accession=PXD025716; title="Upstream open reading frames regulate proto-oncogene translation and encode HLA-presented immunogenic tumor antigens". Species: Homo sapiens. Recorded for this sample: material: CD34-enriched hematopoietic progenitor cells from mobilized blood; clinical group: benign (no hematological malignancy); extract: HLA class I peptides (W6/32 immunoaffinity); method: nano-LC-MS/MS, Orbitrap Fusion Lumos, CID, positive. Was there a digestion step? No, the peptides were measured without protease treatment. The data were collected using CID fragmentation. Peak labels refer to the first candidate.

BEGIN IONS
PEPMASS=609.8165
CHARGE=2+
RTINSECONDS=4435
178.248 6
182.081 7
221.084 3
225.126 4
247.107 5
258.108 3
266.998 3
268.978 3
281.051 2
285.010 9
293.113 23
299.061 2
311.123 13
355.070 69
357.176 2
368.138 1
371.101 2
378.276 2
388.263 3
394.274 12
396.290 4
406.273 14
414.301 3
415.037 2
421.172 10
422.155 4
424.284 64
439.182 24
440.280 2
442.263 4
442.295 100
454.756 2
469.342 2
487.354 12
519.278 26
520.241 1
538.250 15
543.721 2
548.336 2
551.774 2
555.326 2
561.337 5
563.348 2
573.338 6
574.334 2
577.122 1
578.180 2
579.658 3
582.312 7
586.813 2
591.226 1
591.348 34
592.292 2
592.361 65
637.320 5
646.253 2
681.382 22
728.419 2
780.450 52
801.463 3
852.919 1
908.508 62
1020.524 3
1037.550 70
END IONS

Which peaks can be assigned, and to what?
b9	1037.550
b8	908.508
b7	780.450
y3	439.182
y2-H2O	293.113
b6	681.382
y4	538.250
y2	311.123
y3-H2O	421.172
y1	182.081
b5	582.312
y5	637.320
y3-NH3	422.155
b9-NH3	1020.524
int VQE	357.176
y4-H2O	520.241

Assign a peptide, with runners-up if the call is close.
LPLEEVVQEY (prob. 0.99)

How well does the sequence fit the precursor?
The calculated m/z comes out at 609.8163, for an error of +0.4 ppm.

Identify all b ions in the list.
b5, b6, b7, b8 and b9.

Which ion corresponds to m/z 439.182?
m/z 439.182 is identified as y3, representing the last 3 residues (QEY), charge 1+.